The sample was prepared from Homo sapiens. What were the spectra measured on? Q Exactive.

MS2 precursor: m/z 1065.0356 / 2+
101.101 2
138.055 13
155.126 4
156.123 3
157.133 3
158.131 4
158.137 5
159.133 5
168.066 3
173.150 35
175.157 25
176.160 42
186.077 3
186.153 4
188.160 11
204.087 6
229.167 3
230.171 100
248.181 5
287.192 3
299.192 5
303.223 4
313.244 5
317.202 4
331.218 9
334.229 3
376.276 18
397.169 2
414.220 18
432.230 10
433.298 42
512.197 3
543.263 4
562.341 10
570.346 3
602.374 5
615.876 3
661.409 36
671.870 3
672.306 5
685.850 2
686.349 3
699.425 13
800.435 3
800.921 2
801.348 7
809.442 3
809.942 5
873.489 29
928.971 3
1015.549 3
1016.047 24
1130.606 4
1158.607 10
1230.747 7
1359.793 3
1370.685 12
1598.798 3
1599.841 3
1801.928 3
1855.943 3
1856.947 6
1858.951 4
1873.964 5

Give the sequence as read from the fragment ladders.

Neutral precursor mass: 2128.057 Da, from m/z 1065.0356 at charge 2+.

y ladder, read from the C-terminal end, beginning with water plus a proton (19.018):
y1 376.276: +357.258 = K(+229.16)
y2 433.298: +57.022 = G
y3 562.341: +129.043 = E
y4 661.409: +99.068 = V
y6 873.489: +212.080 = a gap (could be D + P, in either order)
y7 1230.747: +357.258 = K(+229.16)
y8 1359.793: +129.046 = E
Intact peptide (MH+) less the final y ion: 769.27 = a stretch that the mass alone does not identify

b ladder, read from the N-terminal end, beginning with a proton (1.007):
b1 397.169: +396.162 = S(+79.97) with the terminal +229.16
b2 512.197: +115.028 = D

The complement of y 1359.793 lies 258.08 from b 512.197: possibly E + E

So far the sequence reads [TMT6plex]-S[Phospho]D[258.08 Da]EK[TMT6plex][212.080 Da]VEGK[TMT6plex], with masses in place of the unread parts.

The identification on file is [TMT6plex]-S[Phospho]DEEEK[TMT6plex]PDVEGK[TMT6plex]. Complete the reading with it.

EE accounts for the 258.08 gap (calc. 258.085).
PD accounts for the 212.080 gap (calc. 212.080).
Its calculated mass is 2128.055 Da, and the precursor gives 2128.057.

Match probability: 99%
Peak assignments: 230.171 (cleaved tag) | 376.276 (y1) | 397.169 (b1) | 414.220 (b2-H3PO4) | 433.298 (y2) | 512.197 (b2) | 543.263 (b3-H3PO4) | 562.341 (y3) | 570.346 (internal-K[TMT6plex]PD) | 615.876 (y7^2+) | 661.409 (y4) | 672.306 (b4-H3PO4) | 685.850 (b8-H3PO4^2+) | 686.349 (b8-H3PO4^2+ iso1) | 800.435 (y10-H2O^2+) | 800.921 (y10-NH3^2+) | 801.348 (b5-H3PO4) | 809.442 (y10^2+) | 809.942 (y10^2+ iso1) | 873.489 (y6) | 1016.047 (parent-H3PO4^2+) | 1158.607 (b6-H3PO4) | 1230.747 (y7) | 1359.793 (y8) | 1370.685 (b8-H3PO4) | 1598.798 (b10-H3PO4)